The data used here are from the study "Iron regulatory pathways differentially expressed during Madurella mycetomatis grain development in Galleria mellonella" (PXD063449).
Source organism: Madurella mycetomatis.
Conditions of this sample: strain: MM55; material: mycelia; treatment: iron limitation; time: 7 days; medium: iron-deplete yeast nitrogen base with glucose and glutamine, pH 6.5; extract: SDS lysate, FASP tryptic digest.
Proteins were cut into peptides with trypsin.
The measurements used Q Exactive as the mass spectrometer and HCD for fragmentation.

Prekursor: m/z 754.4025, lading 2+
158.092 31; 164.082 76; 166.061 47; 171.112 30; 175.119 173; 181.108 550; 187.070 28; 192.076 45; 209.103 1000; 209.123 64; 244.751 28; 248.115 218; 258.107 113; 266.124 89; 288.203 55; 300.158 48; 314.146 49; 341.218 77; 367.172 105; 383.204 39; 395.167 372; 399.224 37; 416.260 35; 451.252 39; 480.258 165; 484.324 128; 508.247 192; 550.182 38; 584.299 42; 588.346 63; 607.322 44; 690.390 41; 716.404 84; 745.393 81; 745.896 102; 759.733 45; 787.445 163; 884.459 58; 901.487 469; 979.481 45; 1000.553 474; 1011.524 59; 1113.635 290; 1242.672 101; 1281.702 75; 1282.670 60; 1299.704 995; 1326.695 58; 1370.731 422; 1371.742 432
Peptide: HAGEIVNAQTAQLR
Estimated probability: 99%
Molecular formula: C63H106N22O21
Monoisotopic mass: 1506.7903 Da
Explained intensity: 89%
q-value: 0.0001
Peaks accounted for: 158.092 = y1-17, 175.119 = y1, 181.108 = a2, 187.070 = internal GE, 209.103 = b2, 248.115 = b3-18, 258.107 = internal AGE, 266.124 = b3, 288.203 = y2, 314.146 = internal NAQ, 367.172 = a4, 395.167 = b4, 399.224 = internal GEIV, 416.260 = y3, 451.252 = y8^2+, 480.258 = a5, 508.247 = b5, 588.346 = y5, 607.322 = b6, 716.404 = y6, 745.393 = p-18^2+, 745.896 = p-17^2+, 787.445 = y7, 884.459 = y8-17, 901.487 = y8, 1000.553 = y9, 1113.635 = y10, 1242.672 = y11, 1281.702 = y12-18, 1282.670 = y12-17, 1299.704 = y12, 1370.731 = y13, 1371.742 = y13 isotope